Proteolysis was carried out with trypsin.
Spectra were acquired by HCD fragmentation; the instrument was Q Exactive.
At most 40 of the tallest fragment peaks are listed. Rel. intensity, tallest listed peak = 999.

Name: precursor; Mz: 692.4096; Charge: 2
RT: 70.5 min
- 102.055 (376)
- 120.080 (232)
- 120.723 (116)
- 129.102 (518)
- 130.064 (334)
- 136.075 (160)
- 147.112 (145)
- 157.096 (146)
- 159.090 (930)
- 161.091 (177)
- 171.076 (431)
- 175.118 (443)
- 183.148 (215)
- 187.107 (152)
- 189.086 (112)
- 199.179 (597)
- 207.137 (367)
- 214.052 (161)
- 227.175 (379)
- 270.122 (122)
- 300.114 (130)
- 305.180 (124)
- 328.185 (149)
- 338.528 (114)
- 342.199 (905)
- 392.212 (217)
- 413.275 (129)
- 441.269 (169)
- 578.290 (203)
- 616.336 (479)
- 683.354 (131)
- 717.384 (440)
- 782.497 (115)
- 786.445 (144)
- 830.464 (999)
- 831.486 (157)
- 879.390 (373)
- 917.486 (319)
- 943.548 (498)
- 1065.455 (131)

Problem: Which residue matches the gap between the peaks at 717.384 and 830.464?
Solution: The residue mass of leucine or isoleucine (L/I) is 113.084, which matches the gap of 113.080.

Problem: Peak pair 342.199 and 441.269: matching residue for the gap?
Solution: Spacing 99.070 -> valine (V), residue mass 99.068.

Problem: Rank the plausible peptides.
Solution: LLDVIITPGVSTR
How sure: very high

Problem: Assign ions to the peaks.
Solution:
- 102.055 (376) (unassigned)
- 120.080 (232) (unassigned)
- 120.723 (116) (unassigned)
- 129.102 (518) (int GV-CO)
- 130.064 (334) (unassigned)
- 136.075 (160) (unassigned)
- 147.112 (145) (unassigned)
- 157.096 (146) (int GV)
- 159.090 (930) (unassigned)
- 161.091 (177) (int ST-CO)
- 171.076 (431) (int ST-H2O)
- 175.118 (443) (y1)
- 183.148 (215) (unassigned)
- 187.107 (152) (int VS)
- 189.086 (112) (int ST)
- 199.179 (597) (a2)
- 207.137 (367) (unassigned)
- 214.052 (161) (unassigned)
- 227.175 (379) (b2)
- 270.122 (122) (unassigned)
- 300.114 (130) (unassigned)
- 305.180 (124) (unassigned)
- 328.185 (149) (int LDV)
- 338.528 (114) (unassigned)
- 342.199 (905) (b3)
- 392.212 (217) (unassigned)
- 413.275 (129) (a4)
- 441.269 (169) (b4)
- 578.290 (203) (unassigned)
- 616.336 (479) (y6)
- 683.354 (131) (unassigned)
- 717.384 (440) (y7)
- 782.497 (115) (unassigned)
- 786.445 (144) (unassigned)
- 830.464 (999) (y8)
- 831.486 (157) (unassigned)
- 879.390 (373) (unassigned)
- 917.486 (319) (unassigned)
- 943.548 (498) (y9)
- 1065.455 (131) (unassigned)